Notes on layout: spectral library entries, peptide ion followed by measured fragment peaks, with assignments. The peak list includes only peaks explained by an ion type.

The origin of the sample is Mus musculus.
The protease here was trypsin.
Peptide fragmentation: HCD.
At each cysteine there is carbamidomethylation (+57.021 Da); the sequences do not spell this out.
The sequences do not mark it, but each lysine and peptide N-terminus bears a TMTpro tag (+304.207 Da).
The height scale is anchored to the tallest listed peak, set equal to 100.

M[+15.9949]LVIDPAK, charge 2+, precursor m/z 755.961
305.21; 5.6% = intact tag | 451.32; 12.2% = y(1) | 452.25; 6.6% = b(1) | 501.34; 5.3% = b(2)-CH4SO | 565.33; 6.5% = b(2) | 600.40; 9.0% = b(3)-CH4SO | 619.41; 73.1% = y(3) | 664.40; 10.0% = b(3) | 713.49; 7.2% = b(4)-CH4SO | 723.96; 100.0% = parent-CH4SO++ |
734.44; 15.0% = y(4) | 777.49; 6.4% = b(4) | 828.52; 40.2% = b(5)-CH4SO | 847.52; 11.1% = y(5) | 892.51; 30.5% = b(5) | 946.59; 5.1% = y(6) | 1059.67; 4.3% = y(7)
Conf.: very high, 99%

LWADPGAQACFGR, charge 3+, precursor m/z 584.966
120.08; 8.8% = imm F | 155.08; 21.2% = int PG | 159.09; 28.2% = imm W | 175.12; 7.7% = y(1) | 187.07; 5.0% = int AD | 226.12; 13.1% = int PGA | 232.14; 6.9% = y(2) | 305.21; 9.1% = intact tag | 354.18; 8.3% = int PGAQ | 379.21; 9.6% = y(3) |
390.30; 7.0% = a(1) | 418.30; 37.1% = b(1) | 482.23; 37.0% = y(9)++ | 539.24; 20.6% = y(4) | 604.38; 23.0% = b(2) | 610.28; 42.6% = y(5) | 675.41; 22.3% = b(3) | 721.31; 8.2% = y(6)-NH3 | 738.33; 35.9% = y(6) | 790.44; 100.0% = b(4) |
809.37; 18.5% = y(7) | 849.37; 4.5% = y(8)-NH3 | 866.39; 44.4% = y(8) | 944.52; 8.0% = b(6) | 963.45; 37.6% = y(9) | 1015.55; 6.8% = b(7)
Conf.: very high, 99%

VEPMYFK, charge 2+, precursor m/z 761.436
305.21; 28.0% = intact tag | 376.29; 19.6% = a(1) | 404.28; 58.3% = b(1) | 451.32; 57.0% = y(1) | 505.33; 9.4% = a(2) | 533.33; 79.4% = b(2) | 581.36; 7.6% = y(2)-NH3 | 598.39; 35.0% = y(2) | 892.49; 7.3% = y(4) | 896.48; 7.5% = a(5) |
924.48; 25.2% = b(5) | 989.54; 100.0% = y(5) | 1071.55; 20.1% = b(6) | 1100.58; 15.5% = y(6)-H2O | 1118.59; 37.9% = y(6)
Conf.: very high, 98%

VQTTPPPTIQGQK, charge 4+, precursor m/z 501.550
186.09; 11.1% = int QG | 281.68; 11.5% = y(2)-NH3++ | 305.21; 11.6% = intact tag | 376.29; 8.3% = a(1) | 393.21; 18.0% = int TPPP | 404.28; 53.3% = b(1) | 451.32; 77.0% = y(1) | 506.30; 19.4% = int PPPTI | 532.34; 39.5% = b(2) | 538.33; 9.4% = y(7)++ |
562.35; 9.2% = y(2)-NH3 | 579.38; 12.5% = y(2) | 586.85; 76.0% = y(8)++ | 615.38; 41.4% = b(3)-H2O | 619.37; 9.8% = y(3)-NH3 | 626.87; 8.5% = y(9)-NH3++ | 633.39; 28.6% = b(3) | 634.36; 11.1% = int PPPTIQ | 635.38; 100.0% = y(9)++ | 636.40; 66.3% = y(3) |
716.43; 32.8% = b(4)-H2O | 734.44; 59.9% = b(4) | 747.43; 11.6% = y(4)-NH3 | 764.46; 11.5% = y(4) | 1075.64; 14.7% = y(7)
Conf.: very high, 99%